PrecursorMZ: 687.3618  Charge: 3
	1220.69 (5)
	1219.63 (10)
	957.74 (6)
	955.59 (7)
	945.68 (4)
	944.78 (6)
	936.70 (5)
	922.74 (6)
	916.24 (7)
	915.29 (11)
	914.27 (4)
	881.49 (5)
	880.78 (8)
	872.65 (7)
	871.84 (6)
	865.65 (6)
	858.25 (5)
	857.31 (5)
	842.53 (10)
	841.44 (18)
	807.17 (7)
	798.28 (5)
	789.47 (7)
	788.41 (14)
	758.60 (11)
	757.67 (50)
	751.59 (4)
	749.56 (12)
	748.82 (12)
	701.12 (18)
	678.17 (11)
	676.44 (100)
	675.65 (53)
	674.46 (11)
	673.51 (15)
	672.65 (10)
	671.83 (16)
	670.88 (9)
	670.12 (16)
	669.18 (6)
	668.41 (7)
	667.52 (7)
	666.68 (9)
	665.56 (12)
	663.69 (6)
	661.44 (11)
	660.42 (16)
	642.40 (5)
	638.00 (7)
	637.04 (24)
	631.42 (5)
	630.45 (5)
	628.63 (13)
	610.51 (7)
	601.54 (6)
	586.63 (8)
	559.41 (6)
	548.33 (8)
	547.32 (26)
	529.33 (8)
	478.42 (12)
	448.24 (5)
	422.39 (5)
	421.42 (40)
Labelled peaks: 421.42: y8++, 448.24: b5, 478.42: y9++, 529.33: b6-H2O, 547.32: b6, 548.33: b6 13C, 559.41: y5, 586.63: y11++, 610.51: b12++, 630.45: y6, 637.04: y12++, 642.40: b7-H2O, 660.42: b7, 701.12: y13++, 751.59: b15++, 757.67: y14++, 788.41: b8, 789.47: b8 13C, 807.17: y15++, 841.44: y8, 842.53: y8 13C, 865.65: b17++, 944.78: y18++, 955.59: y9, 957.74: b19++, 1219.63: b12, 1220.69: b12 13C
Proposed sequence: ATGAFVLQTTDNPNADIIAK 0.99
Elemental formula: C90H146N24O31
Share of listed intensity explained: 43%
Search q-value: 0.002
Precursor neutral mass: 2059.064 Da
Cleavage: one end was not made by the enzyme
Stretches of unproven order: A1-T2, G3-F5, T10-D11, P13-N14, D16-I17, I18-A19

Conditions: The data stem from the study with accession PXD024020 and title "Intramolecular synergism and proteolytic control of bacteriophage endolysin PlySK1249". Species in the dataset: Streptococcus agalactiae FSL S3-026 and Streptococcus dysgalactiae subsp. equisimilis SK1249. Digested with trypsin. Low-resolution MS/MS; allow 0.5 m/z on fragment masses.